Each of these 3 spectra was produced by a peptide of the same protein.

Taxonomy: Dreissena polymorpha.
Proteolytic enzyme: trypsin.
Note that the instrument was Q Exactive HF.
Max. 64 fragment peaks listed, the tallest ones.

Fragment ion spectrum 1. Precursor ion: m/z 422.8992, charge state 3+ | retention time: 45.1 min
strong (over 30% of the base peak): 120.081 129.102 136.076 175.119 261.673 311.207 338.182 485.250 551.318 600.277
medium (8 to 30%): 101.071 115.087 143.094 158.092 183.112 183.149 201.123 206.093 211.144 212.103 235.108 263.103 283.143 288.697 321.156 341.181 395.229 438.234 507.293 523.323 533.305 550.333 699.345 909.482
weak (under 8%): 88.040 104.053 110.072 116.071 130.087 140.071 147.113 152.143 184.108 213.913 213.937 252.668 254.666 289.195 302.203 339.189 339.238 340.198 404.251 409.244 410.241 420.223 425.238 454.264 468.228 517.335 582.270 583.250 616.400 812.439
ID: QTKPLVDFYR, confident
Peak identities: 88.040 is imm D, 101.071 is a1, 120.081 is imm F, 136.076 is imm Y, 158.092 is y1-NH3, 175.119 is y1, 183.149 is int PL-CO, 211.144 is int PL, 212.103 is b2-H2O, 235.108 is int DF-CO, 263.103 is int DF, 321.156 is y2-NH3, 338.182 is y2, 339.238 is int KPL, 340.198 is b3-H2O, 341.181 is b3-NH3, 425.238 is int PLVD, 438.234 is b4-NH3, 468.228 is y3-NH3, 485.250 is y3, 550.333 is b5-H2O, 551.318 is b5-NH3, 582.270 is y4-H2O, 583.250 is y4-NH3, 600.277 is y4, 699.345 is y5, 909.482 is y7

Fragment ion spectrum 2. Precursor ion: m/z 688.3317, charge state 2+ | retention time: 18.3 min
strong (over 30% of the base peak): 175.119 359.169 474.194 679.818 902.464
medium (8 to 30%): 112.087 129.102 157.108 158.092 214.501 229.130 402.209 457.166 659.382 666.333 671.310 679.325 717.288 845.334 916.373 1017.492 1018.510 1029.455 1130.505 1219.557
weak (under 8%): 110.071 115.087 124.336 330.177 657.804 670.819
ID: RSDDNEQALTAR, confident
Peak identities: 112.087 is imm R-NH3, 157.108 is y1-H2O, 158.092 is y1-NH3, 175.119 is y1, 229.130 is y2-NH3, 330.177 is y3-NH3, 359.169 is b3, 457.166 is b4-NH3, 474.194 is b4, 659.382 is y6, 679.325 is prec-H2O(2+), 679.818 is prec-NH3(2+), 717.288 is b6, 845.334 is b7, 902.464 is y8, 916.373 is b8, 1017.492 is y9, 1029.455 is b9, 1130.505 is b10, 1219.557 is y11

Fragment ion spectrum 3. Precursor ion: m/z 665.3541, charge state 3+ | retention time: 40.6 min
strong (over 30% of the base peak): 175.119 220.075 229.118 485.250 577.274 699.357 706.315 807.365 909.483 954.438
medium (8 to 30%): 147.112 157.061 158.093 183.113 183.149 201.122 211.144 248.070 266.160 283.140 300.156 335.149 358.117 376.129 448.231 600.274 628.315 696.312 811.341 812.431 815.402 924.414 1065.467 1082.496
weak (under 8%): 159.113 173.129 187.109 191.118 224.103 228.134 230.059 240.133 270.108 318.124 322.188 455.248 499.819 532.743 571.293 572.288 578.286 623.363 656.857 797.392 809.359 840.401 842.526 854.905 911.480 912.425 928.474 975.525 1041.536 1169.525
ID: LDAYHKQTKPLVDFYR, confident
Peak identities: 158.093 is y1-NH3, 175.119 is y1, 201.122 is a2, 229.118 is b2, 300.156 is b3, 455.248 is y7(2+), 485.250 is y3, 600.274 is b5, 812.431 is y6, 909.483 is y7

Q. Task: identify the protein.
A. Adenylate kinase (DPMN_022635, A0A9D4NPM8).

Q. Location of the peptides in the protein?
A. RSDDNEQALTAR (171-182), LDAYHKQTKPLVDFYR (183-198), QTKPLVDFYR (189-198).

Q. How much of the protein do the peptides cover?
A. 11% coverage, from 28 of 244 residues.